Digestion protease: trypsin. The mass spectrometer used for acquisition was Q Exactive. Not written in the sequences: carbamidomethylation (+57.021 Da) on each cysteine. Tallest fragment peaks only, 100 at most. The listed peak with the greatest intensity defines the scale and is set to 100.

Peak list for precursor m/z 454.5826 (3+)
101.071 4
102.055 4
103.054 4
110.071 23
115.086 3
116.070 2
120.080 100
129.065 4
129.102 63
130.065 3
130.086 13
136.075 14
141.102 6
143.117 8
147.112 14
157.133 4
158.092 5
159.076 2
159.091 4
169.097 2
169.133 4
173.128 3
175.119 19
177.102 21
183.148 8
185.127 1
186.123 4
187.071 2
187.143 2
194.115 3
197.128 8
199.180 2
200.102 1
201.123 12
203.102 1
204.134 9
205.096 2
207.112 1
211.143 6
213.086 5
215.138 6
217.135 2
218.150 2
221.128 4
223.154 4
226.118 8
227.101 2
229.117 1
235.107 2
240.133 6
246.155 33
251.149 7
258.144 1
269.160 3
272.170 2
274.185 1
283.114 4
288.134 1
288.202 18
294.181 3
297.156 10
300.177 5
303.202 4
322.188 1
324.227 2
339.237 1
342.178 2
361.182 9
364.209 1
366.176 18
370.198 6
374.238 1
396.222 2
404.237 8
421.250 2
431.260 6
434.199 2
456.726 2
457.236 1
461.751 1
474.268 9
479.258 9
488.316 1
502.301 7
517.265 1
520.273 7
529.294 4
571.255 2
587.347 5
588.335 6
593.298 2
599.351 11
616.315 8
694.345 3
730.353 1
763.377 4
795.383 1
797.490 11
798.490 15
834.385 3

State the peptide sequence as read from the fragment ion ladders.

The 3+ precursor ion, m/z 454.5826, has neutral mass 1360.726 Da.

The y ladder begins at 19.018 (water plus a proton) and is read from the C-terminus:
y1 147.112: +128.094 = K
y2 204.134: +57.022 = G
y3 303.202: +99.068 = V
y4 374.238: +71.036 = A
y5 431.260: +57.022 = G
y6 502.301: +71.041 = A
y7 599.351: +97.050 = P
Final y -> MH+: 762.38 = an unread stretch

Here is the b series, read from the N-terminus and starting from a proton (1.007):
b2 229.117: +228.110 = possibly D + L/I, or E + V, or M + P
b3 366.176: +137.059 = H
b4 479.258: +113.082 = L/I
b5 616.315: +137.057 = H
b6 763.377: +147.062 = F

Putting the steps together: (228.110 Da)HLHFPAGAVGK. This is not a full sequence. Each L may be isoleucine.

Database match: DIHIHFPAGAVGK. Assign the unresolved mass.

DI weighs 228.111, for the gap of 228.110.
The whole peptide comes to 1360.725 Da, against 1360.726 measured.

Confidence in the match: 99%
Labelled peaks: 147.112: y1, 204.134: y2, 303.202: y3, 374.238: y4, 431.260: y5, 502.301: y6, 599.351: y7, 300.177: y7++, 229.117: b2, 366.176: b3, 479.258: b4, 240.133: b4++, 616.315: b5, 763.377: b6, 129.102: y1-H2O, 130.086: y1-NH3, 186.123: y2-H2O, 457.236: b8-H2O++, 201.123: a2, 200.102: internal-AGA, 226.118: internal-PAG, 297.156: internal-PAGA, 396.222: internal-PAGAV, 110.071: immonium H, 120.080: immonium F